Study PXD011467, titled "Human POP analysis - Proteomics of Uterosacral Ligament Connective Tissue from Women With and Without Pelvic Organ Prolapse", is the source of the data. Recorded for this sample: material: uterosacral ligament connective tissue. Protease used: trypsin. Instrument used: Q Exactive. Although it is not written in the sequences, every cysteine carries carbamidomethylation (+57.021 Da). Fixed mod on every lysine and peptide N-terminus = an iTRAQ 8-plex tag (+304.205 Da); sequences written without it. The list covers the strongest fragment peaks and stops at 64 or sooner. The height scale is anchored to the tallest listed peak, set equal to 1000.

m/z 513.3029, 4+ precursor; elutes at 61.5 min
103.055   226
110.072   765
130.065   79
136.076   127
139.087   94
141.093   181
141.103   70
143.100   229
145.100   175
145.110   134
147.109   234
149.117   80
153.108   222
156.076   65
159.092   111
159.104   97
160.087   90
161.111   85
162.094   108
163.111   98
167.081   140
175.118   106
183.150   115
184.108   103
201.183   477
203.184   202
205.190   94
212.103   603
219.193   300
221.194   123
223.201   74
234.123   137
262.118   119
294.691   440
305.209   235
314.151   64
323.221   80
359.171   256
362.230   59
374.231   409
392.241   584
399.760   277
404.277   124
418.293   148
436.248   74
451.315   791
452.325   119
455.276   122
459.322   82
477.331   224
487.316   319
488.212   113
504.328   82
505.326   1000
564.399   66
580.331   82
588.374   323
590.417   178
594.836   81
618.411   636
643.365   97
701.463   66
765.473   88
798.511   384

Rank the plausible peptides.
SLIFPNFEPLHK
ID confidence: very high, 99%

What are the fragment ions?
110.07 = imm. H, 184.11 = internal PN-CO, 212.10 = internal PN, 234.12 = internal NF-CO, 262.12 = internal NF, 294.69 = y2²⁺, 305.21 = cleaved tag, 359.17 = internal FPN, 392.24 = b1, 399.76 = y4²⁺, 451.32 = y1, 455.28 = y5-H2O²⁺, 477.33 = a2, 487.32 = b2-H2O, 488.21 = internal PNFE, 505.33 = b2, 588.37 = y2, 590.42 = a3, 594.84 = y7²⁺, 618.41 = b3, 643.37 = y8²⁺, 701.46 = y3, 765.47 = b4, 798.51 = y4